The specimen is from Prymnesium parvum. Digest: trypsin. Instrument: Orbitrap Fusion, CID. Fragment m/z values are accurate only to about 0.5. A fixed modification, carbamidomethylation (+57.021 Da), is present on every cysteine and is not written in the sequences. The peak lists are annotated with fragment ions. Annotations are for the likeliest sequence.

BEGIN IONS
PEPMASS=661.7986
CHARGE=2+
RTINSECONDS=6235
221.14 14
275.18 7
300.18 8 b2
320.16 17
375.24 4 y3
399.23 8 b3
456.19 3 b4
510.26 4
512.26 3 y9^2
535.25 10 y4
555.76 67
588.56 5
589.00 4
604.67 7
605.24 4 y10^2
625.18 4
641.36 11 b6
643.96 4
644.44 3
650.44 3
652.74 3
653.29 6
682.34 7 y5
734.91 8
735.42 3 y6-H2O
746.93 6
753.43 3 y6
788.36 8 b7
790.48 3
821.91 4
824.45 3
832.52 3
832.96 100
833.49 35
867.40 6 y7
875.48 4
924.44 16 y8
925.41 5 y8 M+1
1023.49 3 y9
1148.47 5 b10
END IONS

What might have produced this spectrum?
[Acetyl]-AWVGNAFCAER
Conf.: 0.99

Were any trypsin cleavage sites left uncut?
None.

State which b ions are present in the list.
b2, b3, b4, b6, b7 and b10.

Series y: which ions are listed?
y3, y4, y5, y6, y7, y8, y9 and y10.

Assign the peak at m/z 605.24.
m/z 605.24 is labelled y10^2, which refers to the last 10 residues (WVGNAFCAER), charge 2+.